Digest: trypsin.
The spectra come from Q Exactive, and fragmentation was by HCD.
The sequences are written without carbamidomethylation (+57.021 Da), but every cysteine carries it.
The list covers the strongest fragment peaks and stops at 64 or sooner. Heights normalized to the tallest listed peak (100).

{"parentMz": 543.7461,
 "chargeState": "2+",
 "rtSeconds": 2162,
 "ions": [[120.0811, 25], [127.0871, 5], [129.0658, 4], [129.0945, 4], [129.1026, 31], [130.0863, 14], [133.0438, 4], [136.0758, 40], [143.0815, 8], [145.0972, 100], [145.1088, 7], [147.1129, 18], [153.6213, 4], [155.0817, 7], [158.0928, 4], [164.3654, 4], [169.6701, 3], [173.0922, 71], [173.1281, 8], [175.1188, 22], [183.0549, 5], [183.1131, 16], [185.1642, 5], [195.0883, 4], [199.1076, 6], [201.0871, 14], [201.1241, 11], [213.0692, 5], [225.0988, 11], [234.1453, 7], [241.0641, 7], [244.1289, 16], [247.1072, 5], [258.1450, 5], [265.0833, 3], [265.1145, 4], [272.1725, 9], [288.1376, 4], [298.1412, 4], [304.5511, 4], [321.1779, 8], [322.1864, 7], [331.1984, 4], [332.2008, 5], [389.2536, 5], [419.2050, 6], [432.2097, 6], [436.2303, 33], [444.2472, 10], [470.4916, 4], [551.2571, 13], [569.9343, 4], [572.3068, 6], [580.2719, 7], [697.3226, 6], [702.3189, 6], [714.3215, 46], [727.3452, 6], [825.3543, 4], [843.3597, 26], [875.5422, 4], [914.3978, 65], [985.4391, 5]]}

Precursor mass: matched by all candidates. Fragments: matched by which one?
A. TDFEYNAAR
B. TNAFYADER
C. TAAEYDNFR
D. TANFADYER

Answer: C, TAAEYDNFR.

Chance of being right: 99%
What each peak is:
* 175.1188 = y1
* 322.1864 = y2
* 436.2303 = y3
* 551.2571 = y4
* 714.3215 = y5
* 843.3597 = y6
* 914.3978 = y7
* 985.4391 = y8
* 173.0922 = b2
* 244.1289 = b3
* 158.0928 = y1-NH3
* 419.2050 = y3-NH3
* 825.3543 = y6-H2O
* 155.0817 = b2-H2O
* 145.0972 = a2
* 143.0815 = AA internal
* 201.0871 = AE internal
* 120.0811 = imm(F)
* 136.0758 = imm(Y)